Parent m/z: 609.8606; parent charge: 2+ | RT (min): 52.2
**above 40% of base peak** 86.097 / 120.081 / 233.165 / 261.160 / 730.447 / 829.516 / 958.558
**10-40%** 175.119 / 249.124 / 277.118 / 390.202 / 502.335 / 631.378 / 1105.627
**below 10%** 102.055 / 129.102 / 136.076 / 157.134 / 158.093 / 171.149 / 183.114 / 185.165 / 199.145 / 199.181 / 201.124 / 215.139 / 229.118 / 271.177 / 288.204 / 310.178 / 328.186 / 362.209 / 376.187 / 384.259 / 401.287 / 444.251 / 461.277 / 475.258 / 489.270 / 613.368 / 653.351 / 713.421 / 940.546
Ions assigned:
y1 +R: 175.119
y2 +L: 288.204
y3 +L: 401.287
y4 +T: 502.335
y5 +E: 631.378
y6 +V: 730.447
y7 +V: 829.516
y8 +E: 958.558
y9 +F: 1105.627
b2 +IF: 261.160
b3 +E: 390.202
b4 +V: 489.270
y1-17: 158.093
y2-17: 271.177
y3-17: 384.259
y5-18: 613.368
y6-17: 713.421
y8-18: 940.546
a2: 233.165
a3: 362.209
a4: 461.277
int VV-28: 171.149
int VV: 199.145
int EV-28: 201.124
int TL: 215.139
int EV: 229.118
int FE-28: 249.124
int FE: 277.118
int EVV-18: 310.178
int EVV: 328.186
int FEV: 376.187
int FEVV: 475.258
immonium L/I: 86.097
immonium E: 102.055
immonium F: 120.081
Peptide: IFEVVETLLR 0.99
PTMs: none | Formula: C57H95N13O16 | Monoisotopic mass: 1217.7020 Da | Explained intensity: 98% | Measured neutral mass: 1217.707 Da | Residues whose order the peaks leave open: none

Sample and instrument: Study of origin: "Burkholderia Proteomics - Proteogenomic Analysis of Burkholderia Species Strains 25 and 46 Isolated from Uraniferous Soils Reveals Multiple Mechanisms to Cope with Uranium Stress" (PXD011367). Species: Burkholderia sp. H5.7(2011). Experimental condition: strain: SRS-46; genome: SAMN08567954; material: cells; treatment: untreated (no uranium); dose: 0 µM uranium; time: 1 day; medium: 4 M medium with 0.04% yeast extract. Proteolytic enzyme: trypsin. Measurements were performed with Q Exactive as the instrument.